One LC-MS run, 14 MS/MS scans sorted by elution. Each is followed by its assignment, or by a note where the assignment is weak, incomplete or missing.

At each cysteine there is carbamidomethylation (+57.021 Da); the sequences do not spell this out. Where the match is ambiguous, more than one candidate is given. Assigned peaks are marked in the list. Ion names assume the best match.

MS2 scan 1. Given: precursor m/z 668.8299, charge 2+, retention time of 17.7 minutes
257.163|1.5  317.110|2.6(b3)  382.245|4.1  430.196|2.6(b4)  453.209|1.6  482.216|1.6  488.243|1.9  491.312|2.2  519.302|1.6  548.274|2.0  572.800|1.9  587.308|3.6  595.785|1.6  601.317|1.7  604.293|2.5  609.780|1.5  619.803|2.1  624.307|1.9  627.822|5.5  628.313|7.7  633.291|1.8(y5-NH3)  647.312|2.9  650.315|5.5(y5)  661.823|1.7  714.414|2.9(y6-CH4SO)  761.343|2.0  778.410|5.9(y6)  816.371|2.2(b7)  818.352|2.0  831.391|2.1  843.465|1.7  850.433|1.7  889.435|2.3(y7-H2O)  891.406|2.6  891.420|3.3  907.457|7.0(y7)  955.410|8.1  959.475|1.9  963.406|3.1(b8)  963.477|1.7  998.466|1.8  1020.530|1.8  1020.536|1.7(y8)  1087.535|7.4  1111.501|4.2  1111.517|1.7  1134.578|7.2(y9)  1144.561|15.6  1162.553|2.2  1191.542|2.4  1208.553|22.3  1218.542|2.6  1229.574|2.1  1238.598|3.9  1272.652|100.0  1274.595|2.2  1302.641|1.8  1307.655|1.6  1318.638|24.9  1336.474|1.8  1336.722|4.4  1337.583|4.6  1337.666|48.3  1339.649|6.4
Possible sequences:
- SDNLEKEM[Oxidation]VQK	0.90
Elemental formula: C54H93N15O22S
Residues the ladder does not order: S1-D2, V9-K11

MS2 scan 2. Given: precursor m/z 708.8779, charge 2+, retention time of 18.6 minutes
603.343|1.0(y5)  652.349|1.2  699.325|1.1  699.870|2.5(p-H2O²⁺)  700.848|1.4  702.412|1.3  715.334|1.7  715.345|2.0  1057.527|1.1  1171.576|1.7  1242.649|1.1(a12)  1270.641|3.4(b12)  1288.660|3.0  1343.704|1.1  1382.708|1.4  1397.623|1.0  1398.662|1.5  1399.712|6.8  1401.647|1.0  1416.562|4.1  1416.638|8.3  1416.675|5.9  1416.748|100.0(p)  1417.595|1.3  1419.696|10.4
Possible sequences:
- NKANEVASQVQTK	0.60
- other	0.40

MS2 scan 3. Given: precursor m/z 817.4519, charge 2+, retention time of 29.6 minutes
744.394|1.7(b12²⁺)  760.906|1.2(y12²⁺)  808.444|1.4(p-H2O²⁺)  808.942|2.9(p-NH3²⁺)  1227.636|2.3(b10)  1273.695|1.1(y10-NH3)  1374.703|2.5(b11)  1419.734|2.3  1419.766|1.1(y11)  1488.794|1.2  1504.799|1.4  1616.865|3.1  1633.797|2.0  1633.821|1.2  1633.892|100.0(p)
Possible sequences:
- LTEEEKNRLNFLK	0.90
Elemental formula: C72H120N20O23
Residues the ladder does not order: E3-N10

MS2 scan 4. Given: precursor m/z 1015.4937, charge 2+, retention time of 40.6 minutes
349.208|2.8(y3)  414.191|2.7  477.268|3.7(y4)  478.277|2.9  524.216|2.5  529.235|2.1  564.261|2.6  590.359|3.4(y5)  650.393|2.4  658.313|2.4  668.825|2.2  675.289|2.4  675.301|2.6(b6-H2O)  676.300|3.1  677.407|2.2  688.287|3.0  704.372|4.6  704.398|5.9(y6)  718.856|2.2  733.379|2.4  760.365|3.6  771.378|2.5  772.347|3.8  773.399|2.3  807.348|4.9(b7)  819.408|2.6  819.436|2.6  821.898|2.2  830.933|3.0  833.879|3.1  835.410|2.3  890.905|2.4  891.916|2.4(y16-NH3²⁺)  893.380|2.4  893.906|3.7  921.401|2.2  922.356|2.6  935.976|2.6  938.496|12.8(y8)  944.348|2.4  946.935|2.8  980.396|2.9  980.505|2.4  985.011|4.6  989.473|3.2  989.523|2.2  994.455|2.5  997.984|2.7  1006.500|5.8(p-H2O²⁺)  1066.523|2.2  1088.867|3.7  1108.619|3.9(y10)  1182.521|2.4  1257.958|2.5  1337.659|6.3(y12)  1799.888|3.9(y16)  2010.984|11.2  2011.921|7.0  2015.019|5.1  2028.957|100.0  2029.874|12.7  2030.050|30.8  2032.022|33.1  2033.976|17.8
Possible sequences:
- ETYEGLNDGLYANLQTTK	0.90
Elemental formula: C88H136N22O33
Residues the ladder does not order: E1-T2, Y3-L6, G9-L10, Y11-A12, T16-K18

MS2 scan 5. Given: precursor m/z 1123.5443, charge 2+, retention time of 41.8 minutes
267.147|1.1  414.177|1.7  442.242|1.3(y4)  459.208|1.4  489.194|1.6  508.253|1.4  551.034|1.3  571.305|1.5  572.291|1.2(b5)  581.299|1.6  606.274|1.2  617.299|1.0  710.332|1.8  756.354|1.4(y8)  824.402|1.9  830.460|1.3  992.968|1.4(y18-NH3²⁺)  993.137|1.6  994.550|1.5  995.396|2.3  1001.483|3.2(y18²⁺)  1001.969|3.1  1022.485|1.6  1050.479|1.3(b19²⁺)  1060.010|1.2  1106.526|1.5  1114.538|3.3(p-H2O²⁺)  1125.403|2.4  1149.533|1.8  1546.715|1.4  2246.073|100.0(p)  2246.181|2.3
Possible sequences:
- MLPVMEHFYTLQGEGAHTGK	0.90
Elemental formula: C100H152N26O29S2
Residues the ladder does not order: M1-L2, P3-M5, E6-Q12, G13-A16, H17-G19

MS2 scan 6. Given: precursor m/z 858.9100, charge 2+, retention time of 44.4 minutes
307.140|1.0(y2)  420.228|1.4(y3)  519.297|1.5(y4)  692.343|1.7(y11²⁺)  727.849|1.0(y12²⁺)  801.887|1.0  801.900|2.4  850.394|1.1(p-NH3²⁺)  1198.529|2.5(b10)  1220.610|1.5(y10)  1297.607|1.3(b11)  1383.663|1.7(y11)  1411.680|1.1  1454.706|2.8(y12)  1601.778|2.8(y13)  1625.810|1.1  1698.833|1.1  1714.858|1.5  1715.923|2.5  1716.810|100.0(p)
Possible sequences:
- DFAYGMDRIEVLCK	0.99
Elemental formula: C75H117N19O23S2
Residues the ladder does not order: G5-E10, C13-K14

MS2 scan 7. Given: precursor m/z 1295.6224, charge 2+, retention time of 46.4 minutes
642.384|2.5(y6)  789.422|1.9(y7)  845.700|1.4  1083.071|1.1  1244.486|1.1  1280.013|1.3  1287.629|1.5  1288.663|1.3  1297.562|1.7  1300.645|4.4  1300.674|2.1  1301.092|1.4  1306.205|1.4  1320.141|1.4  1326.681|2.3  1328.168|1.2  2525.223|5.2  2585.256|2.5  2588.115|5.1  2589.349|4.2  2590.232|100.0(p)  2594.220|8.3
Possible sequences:
- TFNDKYDIVSDCIMVM[Oxidation]PPTSIK	0.55
- other	0.45

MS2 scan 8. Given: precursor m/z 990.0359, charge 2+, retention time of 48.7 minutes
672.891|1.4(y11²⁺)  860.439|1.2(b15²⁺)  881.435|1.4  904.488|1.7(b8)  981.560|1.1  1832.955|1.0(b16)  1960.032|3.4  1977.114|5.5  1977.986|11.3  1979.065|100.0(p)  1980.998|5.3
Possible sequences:
- VSSVFDLRPYAIEQNLK	0.90
Elemental formula: C90H143N23O27
Residues the ladder does not order: V1-D6, L7-R8, P9-N15

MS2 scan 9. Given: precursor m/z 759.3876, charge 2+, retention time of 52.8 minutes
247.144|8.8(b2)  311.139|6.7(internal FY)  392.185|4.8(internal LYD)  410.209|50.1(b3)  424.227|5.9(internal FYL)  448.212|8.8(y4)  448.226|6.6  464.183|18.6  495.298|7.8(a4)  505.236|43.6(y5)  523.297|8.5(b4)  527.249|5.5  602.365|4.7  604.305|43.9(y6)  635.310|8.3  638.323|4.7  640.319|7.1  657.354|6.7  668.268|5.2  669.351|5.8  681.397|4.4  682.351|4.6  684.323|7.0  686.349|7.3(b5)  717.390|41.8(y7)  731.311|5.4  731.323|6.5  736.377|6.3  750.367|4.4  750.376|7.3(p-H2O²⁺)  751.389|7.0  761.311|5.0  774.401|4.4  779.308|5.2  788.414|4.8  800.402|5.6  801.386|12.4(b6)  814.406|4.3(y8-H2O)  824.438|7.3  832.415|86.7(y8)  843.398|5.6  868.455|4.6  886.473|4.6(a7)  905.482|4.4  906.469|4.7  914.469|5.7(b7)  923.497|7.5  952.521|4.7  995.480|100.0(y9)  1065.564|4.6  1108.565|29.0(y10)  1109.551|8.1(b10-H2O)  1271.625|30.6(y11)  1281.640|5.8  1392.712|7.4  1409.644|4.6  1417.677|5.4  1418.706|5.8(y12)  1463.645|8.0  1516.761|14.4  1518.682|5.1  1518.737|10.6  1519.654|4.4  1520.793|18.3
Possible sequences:
- VFYLYDIVGGESR	0.99
Elemental formula: C71H104N16O21
Residues the ladder does not order: G10-R13

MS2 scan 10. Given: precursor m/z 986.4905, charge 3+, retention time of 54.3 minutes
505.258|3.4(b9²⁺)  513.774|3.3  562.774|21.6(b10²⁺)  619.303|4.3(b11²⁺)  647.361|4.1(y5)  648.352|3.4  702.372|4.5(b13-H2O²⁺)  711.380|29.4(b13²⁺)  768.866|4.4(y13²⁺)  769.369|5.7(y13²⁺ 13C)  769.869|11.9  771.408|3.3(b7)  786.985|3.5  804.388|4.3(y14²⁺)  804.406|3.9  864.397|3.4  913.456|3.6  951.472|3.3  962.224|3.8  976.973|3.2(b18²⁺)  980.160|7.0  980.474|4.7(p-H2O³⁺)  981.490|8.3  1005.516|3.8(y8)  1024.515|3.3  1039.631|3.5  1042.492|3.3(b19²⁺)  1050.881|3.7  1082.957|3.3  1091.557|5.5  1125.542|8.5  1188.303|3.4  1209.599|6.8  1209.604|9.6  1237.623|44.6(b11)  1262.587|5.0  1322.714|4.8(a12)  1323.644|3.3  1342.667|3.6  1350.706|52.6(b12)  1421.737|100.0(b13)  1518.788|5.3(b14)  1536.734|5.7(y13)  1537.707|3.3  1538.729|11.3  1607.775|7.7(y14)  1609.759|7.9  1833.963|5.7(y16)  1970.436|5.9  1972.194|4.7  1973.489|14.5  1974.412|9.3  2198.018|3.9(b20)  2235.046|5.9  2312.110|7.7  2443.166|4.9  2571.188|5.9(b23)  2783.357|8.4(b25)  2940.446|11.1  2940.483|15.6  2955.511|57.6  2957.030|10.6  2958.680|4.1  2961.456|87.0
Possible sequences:
- ITDREGVTHDIIAPTDMSMNLMEVIR	0.99
Elemental formula: C124H209N35O42S3
Residues the ladder does not order: I1-V7, T8-H9, T15-S18, M22-E23, V24-I25

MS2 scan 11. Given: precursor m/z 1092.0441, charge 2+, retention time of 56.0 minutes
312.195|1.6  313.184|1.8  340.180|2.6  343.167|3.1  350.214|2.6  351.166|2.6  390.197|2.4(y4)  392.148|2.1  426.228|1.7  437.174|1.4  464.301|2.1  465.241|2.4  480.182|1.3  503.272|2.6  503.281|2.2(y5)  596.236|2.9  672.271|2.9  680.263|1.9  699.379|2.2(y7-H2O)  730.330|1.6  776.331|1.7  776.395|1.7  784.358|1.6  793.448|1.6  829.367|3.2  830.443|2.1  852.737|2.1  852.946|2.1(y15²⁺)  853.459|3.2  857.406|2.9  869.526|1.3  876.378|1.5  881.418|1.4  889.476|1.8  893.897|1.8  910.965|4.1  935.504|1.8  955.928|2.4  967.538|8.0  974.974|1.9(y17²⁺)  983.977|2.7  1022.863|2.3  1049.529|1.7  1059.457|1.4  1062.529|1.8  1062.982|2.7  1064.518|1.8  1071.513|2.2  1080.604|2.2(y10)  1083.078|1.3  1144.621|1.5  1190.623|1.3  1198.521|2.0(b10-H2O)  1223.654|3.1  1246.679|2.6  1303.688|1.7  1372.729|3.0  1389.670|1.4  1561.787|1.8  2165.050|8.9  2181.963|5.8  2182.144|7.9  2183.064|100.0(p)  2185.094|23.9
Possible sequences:
- SFEDYGIQYLHLVDLDGAK	0.90
Elemental formula: C100H147N23O32
Residues the ladder does not order: S1-F2, E3-D4, Y5-Y9, L10-D14, D16-K19

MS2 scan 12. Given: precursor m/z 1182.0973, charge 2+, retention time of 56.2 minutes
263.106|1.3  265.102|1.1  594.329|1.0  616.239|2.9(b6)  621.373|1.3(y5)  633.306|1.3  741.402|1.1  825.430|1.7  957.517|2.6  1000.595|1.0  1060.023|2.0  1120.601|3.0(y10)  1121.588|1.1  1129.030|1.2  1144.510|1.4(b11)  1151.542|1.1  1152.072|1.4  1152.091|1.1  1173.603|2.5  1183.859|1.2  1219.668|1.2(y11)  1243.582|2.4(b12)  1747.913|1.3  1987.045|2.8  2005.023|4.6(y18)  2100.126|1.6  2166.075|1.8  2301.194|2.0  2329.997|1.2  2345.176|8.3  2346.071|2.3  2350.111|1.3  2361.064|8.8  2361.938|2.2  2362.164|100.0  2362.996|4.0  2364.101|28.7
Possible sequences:
- TAADPCPNGFIVPSISDYAVLR	0.60
- other	0.40

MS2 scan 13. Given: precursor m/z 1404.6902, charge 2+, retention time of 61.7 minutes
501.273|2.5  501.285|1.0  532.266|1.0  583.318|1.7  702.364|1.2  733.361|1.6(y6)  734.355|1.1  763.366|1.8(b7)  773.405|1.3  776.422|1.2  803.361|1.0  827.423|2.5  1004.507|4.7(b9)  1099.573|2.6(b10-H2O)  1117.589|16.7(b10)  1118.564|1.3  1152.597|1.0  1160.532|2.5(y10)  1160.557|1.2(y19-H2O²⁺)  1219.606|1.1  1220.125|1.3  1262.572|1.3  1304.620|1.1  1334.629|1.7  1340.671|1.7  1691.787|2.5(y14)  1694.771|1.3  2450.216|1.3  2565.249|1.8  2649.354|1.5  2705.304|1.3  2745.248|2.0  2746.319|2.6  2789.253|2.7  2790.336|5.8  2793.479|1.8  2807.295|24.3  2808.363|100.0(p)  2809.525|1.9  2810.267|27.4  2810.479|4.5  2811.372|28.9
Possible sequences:
- LAGTQYEQLIPWFTPNDTPENAFR	0.60
- other	0.40

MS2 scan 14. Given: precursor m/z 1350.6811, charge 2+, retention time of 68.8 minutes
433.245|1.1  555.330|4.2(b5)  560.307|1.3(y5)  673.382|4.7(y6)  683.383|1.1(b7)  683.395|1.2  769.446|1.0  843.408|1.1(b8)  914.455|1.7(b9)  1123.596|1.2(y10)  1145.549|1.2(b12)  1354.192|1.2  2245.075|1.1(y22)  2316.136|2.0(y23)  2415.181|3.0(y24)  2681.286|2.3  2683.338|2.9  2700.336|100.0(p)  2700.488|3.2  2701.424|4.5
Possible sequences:
- WVVAVGACASSGGIFDTYSVLQGIDK	0.90
Elemental formula: C121H186N30O38S
Residues the ladder does not order: W1-V2, G6-A7, S10-G12, G13-D16, T17-V20, Q22-K26

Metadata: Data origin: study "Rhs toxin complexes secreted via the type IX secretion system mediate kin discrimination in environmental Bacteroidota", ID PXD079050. Sample origin: Chryseobacterium nematophagum. The protease used was trypsin. Instrument: timsTOF HT.